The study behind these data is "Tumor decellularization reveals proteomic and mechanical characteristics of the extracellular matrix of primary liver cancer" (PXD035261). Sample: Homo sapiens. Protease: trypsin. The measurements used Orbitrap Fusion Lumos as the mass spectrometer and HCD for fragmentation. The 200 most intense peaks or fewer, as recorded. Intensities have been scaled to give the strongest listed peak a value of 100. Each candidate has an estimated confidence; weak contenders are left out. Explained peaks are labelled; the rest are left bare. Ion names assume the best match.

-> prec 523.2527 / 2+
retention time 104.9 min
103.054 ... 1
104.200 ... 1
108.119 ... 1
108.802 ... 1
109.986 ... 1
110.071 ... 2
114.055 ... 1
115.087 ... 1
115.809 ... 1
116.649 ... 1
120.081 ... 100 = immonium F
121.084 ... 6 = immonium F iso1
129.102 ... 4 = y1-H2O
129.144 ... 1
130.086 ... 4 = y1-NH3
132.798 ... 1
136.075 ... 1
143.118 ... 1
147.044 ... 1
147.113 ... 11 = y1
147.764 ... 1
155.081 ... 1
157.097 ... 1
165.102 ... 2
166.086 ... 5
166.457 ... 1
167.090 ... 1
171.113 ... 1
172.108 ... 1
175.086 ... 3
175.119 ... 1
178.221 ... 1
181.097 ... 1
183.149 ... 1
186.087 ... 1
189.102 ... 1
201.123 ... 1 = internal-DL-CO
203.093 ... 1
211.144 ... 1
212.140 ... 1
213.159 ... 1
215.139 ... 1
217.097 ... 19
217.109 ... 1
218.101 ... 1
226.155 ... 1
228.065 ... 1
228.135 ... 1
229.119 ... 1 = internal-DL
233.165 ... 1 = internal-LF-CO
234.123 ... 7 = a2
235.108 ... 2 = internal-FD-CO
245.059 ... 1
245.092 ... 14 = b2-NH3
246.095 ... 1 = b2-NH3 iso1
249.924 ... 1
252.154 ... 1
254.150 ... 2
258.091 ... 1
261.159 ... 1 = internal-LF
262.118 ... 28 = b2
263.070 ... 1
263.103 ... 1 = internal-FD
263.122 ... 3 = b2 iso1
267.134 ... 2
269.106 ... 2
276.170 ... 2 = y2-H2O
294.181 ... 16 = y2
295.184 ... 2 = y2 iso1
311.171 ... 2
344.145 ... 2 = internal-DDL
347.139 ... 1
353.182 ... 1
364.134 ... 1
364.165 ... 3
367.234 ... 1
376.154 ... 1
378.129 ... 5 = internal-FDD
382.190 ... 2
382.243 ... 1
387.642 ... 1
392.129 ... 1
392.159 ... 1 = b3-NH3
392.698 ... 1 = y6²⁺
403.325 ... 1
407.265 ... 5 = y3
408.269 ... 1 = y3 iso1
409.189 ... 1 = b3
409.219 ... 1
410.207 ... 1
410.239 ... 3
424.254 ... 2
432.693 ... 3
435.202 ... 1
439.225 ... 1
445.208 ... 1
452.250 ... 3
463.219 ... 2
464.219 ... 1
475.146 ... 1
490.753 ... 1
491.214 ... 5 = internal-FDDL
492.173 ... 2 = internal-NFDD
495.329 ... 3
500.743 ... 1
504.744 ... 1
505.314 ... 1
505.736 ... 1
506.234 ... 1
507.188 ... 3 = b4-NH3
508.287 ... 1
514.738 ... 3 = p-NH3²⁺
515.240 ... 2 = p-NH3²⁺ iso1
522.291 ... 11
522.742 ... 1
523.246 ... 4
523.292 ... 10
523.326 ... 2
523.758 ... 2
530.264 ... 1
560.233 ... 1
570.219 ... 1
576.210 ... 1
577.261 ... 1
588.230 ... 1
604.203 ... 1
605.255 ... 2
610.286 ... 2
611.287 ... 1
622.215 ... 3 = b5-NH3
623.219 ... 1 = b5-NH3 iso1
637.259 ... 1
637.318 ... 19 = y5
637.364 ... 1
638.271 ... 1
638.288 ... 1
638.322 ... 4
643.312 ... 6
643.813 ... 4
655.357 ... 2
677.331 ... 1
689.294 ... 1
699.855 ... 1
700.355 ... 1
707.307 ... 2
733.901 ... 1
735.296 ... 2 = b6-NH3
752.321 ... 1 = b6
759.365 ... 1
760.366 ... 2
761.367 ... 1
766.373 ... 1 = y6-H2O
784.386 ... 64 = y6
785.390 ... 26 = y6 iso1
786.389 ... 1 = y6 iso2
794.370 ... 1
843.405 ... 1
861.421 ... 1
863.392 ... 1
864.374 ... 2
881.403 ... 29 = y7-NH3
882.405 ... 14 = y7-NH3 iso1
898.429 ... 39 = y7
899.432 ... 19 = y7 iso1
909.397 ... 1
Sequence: FNFDDLFK (0.99)
Modifications: none; Formula: C51H68N10O14; Precursor error: -0.8 ppm; Backbone bonds with an ion: 6 of 7; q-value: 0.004; Source protein: DnaJ homolog subfamily B member 9 (DNAJB9, Q9UBS3); Location: 113-120; Organism: Homo sapiens; Measured neutral mass: 1044.491 Da; Order not fixed by the main ion series: none